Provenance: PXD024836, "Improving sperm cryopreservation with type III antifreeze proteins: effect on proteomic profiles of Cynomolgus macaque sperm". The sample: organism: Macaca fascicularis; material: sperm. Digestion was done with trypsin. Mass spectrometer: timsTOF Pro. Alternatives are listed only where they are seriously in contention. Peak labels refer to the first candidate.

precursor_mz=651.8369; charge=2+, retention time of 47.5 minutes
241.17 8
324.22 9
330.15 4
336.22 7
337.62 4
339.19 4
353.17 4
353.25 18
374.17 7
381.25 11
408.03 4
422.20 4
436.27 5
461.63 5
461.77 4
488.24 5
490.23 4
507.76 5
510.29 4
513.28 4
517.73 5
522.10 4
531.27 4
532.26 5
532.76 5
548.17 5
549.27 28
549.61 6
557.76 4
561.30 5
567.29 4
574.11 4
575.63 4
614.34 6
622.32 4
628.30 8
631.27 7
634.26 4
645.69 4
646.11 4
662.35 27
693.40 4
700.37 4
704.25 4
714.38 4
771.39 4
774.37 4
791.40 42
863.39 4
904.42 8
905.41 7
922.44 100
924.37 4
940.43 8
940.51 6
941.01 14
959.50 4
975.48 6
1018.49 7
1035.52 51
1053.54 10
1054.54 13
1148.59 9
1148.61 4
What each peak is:
ion	m/z
y4	549.27
y5 +L	662.35
y6 +E	791.40
y7 +M	922.44
y8 +L	1035.52
y9 +I	1148.61
b4	381.25
y4-18	531.27
y6-17	774.37
y7-18	904.42
y7-17	905.41
y8-17	1018.49
a4	353.25
internal-PIL	324.22
ID: GPILMELQT[-18.0106]YR
How sure: 0.75